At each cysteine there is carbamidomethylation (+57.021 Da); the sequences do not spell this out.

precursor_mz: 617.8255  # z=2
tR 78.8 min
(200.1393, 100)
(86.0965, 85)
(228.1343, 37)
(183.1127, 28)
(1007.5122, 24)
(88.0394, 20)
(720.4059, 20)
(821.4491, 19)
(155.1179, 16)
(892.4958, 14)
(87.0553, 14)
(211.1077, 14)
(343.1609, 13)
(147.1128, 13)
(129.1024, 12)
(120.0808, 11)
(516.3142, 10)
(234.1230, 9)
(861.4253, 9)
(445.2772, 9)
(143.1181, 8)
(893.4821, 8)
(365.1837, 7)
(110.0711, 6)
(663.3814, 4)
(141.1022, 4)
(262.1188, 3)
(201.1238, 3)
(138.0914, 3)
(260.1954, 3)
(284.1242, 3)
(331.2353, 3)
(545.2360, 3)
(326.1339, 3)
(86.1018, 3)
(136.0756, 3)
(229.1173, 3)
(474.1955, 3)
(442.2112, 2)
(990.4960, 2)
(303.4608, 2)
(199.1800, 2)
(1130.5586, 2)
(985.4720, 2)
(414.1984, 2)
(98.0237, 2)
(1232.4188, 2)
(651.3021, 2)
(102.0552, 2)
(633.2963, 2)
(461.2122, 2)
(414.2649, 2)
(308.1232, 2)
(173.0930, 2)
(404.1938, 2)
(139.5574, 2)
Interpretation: NLDATGFANALK [high]
Modifications: none; Calculated monoisotopic mass: 1233.6354 Da; Precursor error: +0.9 ppm; Bonds covered: 10 of 11; Neutral mass: 1233.636 Da; Order taken from the database: N1-L2
Fragment assignments:
(200.1393, 100) [a2]
(86.0965, 85) [imm(L/I)]
(228.1343, 37) [b2]
(183.1127, 28) [unknown]
(1007.5122, 24) [y10]
(88.0394, 20) [imm(D)]
(720.4059, 20) [y7]
(821.4491, 19) [y8]
(155.1179, 16) [unknown]
(892.4958, 14) [y9]
(87.0553, 14) [a1]
(211.1077, 14) [b2-NH3]
(343.1609, 13) [b3]
(147.1128, 13) [y1]
(129.1024, 12) [y1-H2O]
(120.0808, 11) [imm(F)]
(516.3142, 10) [y5]
(234.1230, 9) [unknown]
(861.4253, 9) [unknown]
(445.2772, 9) [y4]
(143.1181, 8) [unknown]
(893.4821, 8) [unknown]
(365.1837, 7) [unknown]
(110.0711, 6) [unknown]
(663.3814, 4) [y6]
(141.1022, 4) [unknown]
(262.1188, 3) [unknown]
(201.1238, 3) [internal LD-CO]
(138.0914, 3) [unknown]
(260.1954, 3) [y2]
(284.1242, 3) [unknown]
(331.2353, 3) [y3]
(545.2360, 3) [unknown]
(326.1339, 3) [b3-NH3]
(86.1018, 3) [unknown]
(136.0756, 3) [unknown]
(229.1173, 3) [internal LD]
(474.1955, 3) [unknown]
(442.2112, 2) [unknown]
(990.4960, 2) [y10-NH3]
(303.4608, 2) [unknown]
(199.1800, 2) [unknown]
(1130.5586, 2) [unknown]
(985.4720, 2) [unknown]
(414.1984, 2) [b4]
(98.0237, 2) [unknown]
(1232.4188, 2) [unknown]
(651.3021, 2) [unknown]
(102.0552, 2) [unknown]
(633.2963, 2) [unknown]
(461.2122, 2) [unknown]
(414.2649, 2) [unknown]
(308.1232, 2) [unknown]
(173.0930, 2) [internal AT]
(404.1938, 2) [internal FANA]
(139.5574, 2) [unknown]

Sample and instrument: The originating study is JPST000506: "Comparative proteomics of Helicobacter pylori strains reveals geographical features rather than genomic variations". Recorded for this sample: organism: Helicobacter pylori. Enzyme used for proteolysis: trypsin.